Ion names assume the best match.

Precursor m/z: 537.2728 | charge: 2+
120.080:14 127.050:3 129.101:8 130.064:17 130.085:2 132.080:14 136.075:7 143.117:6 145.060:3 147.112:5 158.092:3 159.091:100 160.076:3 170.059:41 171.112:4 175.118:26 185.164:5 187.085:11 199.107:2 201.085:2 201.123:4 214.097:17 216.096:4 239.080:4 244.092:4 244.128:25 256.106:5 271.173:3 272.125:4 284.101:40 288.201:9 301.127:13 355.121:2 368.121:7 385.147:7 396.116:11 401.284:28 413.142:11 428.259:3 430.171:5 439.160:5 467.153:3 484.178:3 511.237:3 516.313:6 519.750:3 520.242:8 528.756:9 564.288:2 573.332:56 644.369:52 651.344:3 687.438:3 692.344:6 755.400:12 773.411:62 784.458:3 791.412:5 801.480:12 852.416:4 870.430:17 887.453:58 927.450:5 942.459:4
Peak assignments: imm(W) at 159.091; y7 at 773.411; y8 at 887.453; y5 at 573.332; y6 at 644.369; b2-NH3 at 284.101; y3 at 401.284; y1 at 175.118; y8-NH3 at 870.430; b2 at 301.127; y7-H2O at 755.400; b3-NH3 at 413.142; y2 at 288.201; precursor-NH3++ at 528.756; y4 at 516.313; b3 at 430.171; internal NE at 244.092; internal NE-CO at 216.096; y2-NH3 at 271.173; b4-NH3 at 484.178; y1-NH3 at 158.092; internal EA at 201.085
Top hit: WNEAGDLLR
P(correct): 0.99
Mods: none
Molecular formula: C47H72N14O15
Mass error: +0.8 ppm
Matched intensity: 63%
Bonds covered: 8 of 8
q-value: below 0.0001
From protein: Meiotic spindle formation protein mei-1 (mei-1, P34808)
Residues: 28-36
Protein's organism: Caenorhabditis elegans
Measured neutral mass: 1072.531 Da

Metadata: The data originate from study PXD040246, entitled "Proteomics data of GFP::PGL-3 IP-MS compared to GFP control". Sample source (organism): Caenorhabditis elegans. Recorded for this sample: material: embryos; treatment: heat stress (26 °C); extract: GFP-Trap immunoprecipitation. The protease used was trypsin. The spectra come from Orbitrap Exploris 480, and fragmentation was by HCD.